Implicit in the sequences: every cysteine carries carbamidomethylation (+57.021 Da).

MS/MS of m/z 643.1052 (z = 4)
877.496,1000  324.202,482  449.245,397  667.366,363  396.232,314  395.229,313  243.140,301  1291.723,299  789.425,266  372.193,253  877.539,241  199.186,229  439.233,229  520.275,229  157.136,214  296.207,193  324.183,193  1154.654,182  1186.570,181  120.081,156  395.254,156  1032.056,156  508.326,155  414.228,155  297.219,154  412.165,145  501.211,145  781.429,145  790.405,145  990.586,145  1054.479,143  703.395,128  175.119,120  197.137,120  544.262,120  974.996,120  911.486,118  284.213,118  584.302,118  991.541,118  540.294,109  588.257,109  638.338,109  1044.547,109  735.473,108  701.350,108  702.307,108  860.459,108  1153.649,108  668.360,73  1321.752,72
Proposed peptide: (pyro)-QLVALLEELSAEHYLPIFAHHR - 90%
Mods: cyclisation to pyroglutamate on the N-terminus
Molecular formula: C120H181N31O32
Precursor error: +16.6 ppm
Matched intensity: 33%
Bond coverage: 9 of 21
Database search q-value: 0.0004
Protein's organism: Homo sapiens
Neutral mass: 2568.392 Da
Stretches of unproven order: Q1-A4, E7-H13, P16-F18
Matched peaks: 175.119 = y1 | 449.245 = y3 | 520.275 = y4 | 877.496 = y7 | 990.586 = y8 | 1153.649 = y9 | 974.996 = y16++ | 395.229 = b4 | 508.326 = b5 | 790.405 = b14++ | 860.459 = y7-NH3 | 701.350 = y11-H2O++ | 501.211 = int AEHY | 120.081 = imm. F

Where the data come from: Sample organism: Homo sapiens. Digestion protease: trypsin. The instrument was TripleTOF 5600.